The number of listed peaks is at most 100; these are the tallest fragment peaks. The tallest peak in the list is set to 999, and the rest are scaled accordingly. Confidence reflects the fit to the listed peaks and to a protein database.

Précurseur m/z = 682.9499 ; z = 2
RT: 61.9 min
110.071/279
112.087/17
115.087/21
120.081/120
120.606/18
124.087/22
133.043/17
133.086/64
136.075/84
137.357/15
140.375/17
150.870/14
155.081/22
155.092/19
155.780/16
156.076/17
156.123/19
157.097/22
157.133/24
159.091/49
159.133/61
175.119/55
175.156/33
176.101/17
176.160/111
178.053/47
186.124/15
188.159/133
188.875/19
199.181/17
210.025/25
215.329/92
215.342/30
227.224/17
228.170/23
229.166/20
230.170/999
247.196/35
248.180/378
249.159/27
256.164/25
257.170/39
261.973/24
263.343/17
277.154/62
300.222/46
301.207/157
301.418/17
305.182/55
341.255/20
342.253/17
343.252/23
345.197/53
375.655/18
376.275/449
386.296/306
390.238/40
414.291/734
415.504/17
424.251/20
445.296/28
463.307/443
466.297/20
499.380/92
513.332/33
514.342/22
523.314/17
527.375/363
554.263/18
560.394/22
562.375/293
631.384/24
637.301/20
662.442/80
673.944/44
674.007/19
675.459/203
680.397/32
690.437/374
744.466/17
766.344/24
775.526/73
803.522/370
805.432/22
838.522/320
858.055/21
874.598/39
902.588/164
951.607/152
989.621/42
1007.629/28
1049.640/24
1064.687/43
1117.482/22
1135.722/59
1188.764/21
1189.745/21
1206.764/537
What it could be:
1. [TMT6plex]-AIYISVLK[TMT6plex], probability 65%
2. [TMT6plex]-AIYSIVLK[TMT6plex], probability 5%
These differ by one swap of neighbours.
Measured neutral mass: 1363.885 Da
Identified fragments for the leading candidate: 230.170 is whole tag; 414.291 is b2+; 376.275 is y1+; 690.437 is b4+; 386.296 is a2+; 675.459 is y4+; 301.207 is b1+; 951.607 is y6+; 136.075 is Imm-Y; 662.442 is a4+; 673.944 is p-H2O++; 1064.687 is y7+; 989.621 is b7+; 390.238 is internal IYI

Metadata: Digestion: trypsin.